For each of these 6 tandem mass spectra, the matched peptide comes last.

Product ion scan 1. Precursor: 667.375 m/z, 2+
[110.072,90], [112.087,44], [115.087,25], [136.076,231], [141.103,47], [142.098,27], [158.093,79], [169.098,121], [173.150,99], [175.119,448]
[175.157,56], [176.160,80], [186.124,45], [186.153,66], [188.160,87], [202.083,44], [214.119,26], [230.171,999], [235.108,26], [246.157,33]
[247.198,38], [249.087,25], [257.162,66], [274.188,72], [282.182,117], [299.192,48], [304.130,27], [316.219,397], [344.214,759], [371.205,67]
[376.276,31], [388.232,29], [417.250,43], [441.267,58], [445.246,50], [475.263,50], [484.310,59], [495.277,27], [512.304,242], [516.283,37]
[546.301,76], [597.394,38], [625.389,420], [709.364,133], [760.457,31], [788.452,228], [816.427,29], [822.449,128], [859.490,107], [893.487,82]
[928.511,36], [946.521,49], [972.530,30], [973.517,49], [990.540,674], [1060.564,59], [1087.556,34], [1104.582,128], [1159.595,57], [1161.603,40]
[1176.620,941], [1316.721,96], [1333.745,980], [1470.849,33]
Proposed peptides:
#1 [+229.1629]-NPALYASNVR, probability 99%
Peaks accounted for: Imm-R-NH3 (112.087), Imm-Y (136.076), internal PA-CO (141.103), y1-NH3 (158.093), internal PA (169.098), y1 (175.119), internal NV-CO (186.124), internal SN (202.083), internal NV (214.119), tag ion (230.171), internal YA (235.108), y2-NH3 (257.162), y2 (274.188), internal PAL (282.182), a1 (316.219), b1 (344.214), y3-NH3 (371.205), y3 (388.232), b2 (441.267), internal PALY (445.246), y4 (475.263), a3 (484.310), b3-NH3 (495.277), b3 (512.304), internal PALYA (516.283), y5 (546.301), a4 (597.394), b4 (625.389), y6 (709.364), a5 (760.457), b5 (788.452), y7 (822.449), b6 (859.490), y8 (893.487), b7-H2O (928.511), b7 (946.521), y9-H2O (972.530), y9-NH3 (973.517), y9 (990.540), b8 (1060.564), parent (1333.745)

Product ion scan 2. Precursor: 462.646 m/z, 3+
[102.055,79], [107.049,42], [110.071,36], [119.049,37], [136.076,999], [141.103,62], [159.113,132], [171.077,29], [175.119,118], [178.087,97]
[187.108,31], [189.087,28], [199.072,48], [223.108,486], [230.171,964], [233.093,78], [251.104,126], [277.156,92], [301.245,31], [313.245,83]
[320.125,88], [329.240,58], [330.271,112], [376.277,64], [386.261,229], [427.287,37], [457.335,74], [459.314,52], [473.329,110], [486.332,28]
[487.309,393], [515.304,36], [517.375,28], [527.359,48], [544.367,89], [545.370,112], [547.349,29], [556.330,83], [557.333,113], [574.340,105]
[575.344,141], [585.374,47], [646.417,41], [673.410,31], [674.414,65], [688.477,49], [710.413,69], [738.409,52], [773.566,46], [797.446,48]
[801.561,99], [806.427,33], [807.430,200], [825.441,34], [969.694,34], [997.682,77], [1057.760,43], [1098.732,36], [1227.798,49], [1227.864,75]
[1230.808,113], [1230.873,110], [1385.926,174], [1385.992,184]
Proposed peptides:
#1 [+229.1629]-TK[+229.1629]LPVTLR, probability 90%
Peaks accounted for: y1 (175.119), tag ion (230.171), y5 (585.374), b2 (688.477), a3 (773.566), b3 (801.561), a5 (969.694), b5 (997.682), b6 (1098.732), parent (1385.926)

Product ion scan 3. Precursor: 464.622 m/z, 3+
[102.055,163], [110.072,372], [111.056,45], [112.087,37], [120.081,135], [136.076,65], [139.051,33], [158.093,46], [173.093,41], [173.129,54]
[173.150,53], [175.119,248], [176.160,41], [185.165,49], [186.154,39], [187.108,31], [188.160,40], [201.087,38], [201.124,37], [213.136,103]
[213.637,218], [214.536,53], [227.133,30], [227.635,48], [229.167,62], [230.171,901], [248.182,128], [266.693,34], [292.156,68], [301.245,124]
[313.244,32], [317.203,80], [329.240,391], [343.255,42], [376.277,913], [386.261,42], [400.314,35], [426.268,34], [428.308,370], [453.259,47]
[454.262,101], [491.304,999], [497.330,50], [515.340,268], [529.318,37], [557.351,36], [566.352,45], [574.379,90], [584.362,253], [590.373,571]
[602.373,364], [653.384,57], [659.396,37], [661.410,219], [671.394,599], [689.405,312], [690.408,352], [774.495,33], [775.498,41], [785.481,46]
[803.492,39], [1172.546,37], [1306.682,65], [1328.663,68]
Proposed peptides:
#1 [+229.1629]-VVSSSIVDK[+229.1629], probability 99%
Peaks accounted for: internal SI-CO (173.129), internal VS (187.108), internal SI (201.124), tag ion (230.171), a1 (301.245), b1 (329.240), y1 (376.277), a2 (400.314), b2 (428.308), y2 (491.304), b3-H2O (497.330), b3 (515.340), a4 (574.379), b4-H2O (584.362), y3 (590.373), b4 (602.373), a5 (661.410), b5-H2O (671.394), b5 (689.405)

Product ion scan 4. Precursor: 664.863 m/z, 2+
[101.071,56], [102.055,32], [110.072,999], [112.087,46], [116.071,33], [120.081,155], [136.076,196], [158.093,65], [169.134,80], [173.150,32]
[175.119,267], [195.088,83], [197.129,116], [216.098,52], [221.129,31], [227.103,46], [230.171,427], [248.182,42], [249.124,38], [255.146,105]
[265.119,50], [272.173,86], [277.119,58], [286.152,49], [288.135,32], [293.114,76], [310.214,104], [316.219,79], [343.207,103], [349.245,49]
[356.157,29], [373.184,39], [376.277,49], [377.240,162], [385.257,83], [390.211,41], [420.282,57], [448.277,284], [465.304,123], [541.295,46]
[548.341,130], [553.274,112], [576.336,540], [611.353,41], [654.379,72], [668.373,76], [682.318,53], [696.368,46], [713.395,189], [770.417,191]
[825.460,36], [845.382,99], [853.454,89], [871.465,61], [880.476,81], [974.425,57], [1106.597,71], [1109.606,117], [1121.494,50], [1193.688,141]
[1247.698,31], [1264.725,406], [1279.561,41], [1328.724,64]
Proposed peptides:
#1 [+229.1629]-NM[+15.9949]NLPEIPR, probability 90%
Peaks accounted for: Imm-E (102.055), Imm-R-NH3 (112.087), y1-NH3 (158.093), y1 (175.119), tag ion (230.171), y2-NH3 (255.146), y2 (272.173), a1 (316.219), y3 (385.257), b3-CH4SO (541.295), y5 (611.353), b4-CH4SO (654.379), b6-CH4SO (880.476), parent (1328.724)

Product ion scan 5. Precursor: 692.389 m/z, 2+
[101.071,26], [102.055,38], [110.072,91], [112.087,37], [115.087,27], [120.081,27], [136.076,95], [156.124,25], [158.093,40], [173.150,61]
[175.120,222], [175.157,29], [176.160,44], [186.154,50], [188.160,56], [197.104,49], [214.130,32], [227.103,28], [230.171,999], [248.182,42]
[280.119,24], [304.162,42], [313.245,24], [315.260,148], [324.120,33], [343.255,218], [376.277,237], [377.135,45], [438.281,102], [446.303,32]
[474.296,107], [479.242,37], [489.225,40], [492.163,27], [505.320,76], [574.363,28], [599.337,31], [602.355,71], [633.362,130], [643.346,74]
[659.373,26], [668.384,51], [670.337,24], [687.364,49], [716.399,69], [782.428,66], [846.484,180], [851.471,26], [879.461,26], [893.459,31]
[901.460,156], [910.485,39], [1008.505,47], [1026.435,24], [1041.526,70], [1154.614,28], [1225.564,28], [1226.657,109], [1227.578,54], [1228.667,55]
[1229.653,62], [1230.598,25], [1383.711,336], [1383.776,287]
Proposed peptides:
#1 [+229.1629]-LMQNYEK[+229.1629], probability 99%
Peaks accounted for: Imm-Q (101.071), Imm-E (102.055), Imm-Y (136.076), tag ion (230.171), a1 (315.260), b1 (343.255), y1 (376.277), a2 (446.303), b2 (474.296), y2 (505.320), a3 (574.363), b3 (602.355), y3 (668.384), b4 (716.399), y4 (782.428), a5 (851.471), b5 (879.461), y5-NH3 (893.459), y5 (910.485), b6 (1008.505), y6 (1041.526), parent (1383.776)

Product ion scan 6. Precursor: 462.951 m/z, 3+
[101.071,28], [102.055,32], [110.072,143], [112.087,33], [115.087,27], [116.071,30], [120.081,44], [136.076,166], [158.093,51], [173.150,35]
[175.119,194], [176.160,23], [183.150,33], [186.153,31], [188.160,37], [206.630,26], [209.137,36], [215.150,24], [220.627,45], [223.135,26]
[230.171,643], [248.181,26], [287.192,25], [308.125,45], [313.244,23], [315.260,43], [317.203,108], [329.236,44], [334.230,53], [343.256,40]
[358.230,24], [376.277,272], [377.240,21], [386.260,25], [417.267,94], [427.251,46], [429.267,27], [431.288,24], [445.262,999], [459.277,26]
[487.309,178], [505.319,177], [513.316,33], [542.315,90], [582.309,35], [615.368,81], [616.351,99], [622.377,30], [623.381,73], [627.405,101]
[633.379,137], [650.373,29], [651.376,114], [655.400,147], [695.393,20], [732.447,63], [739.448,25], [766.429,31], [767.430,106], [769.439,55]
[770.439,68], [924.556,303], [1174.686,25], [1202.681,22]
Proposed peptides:
#1 [+229.1629]-SQPLVQEK[+229.1629], probability 99%
Peaks accounted for: Imm-Q (101.071), Imm-E (102.055), tag ion (230.171), b1 (317.203), y1 (376.277), a2 (417.267), b2-H2O (427.251), b2 (445.262), y2-H2O (487.309), y2 (505.319), b3 (542.315), y3-H2O (615.368), y3-NH3 (616.351), a4 (627.405), y3 (633.379), b4 (655.400), y4 (732.447)

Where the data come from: Sample organism: Homo sapiens. For digestion, trypsin was used. MS instrument: Q Exactive HF-X. Where isotope peaks gave a fragment's charge, it was converted to its singly charged m/z.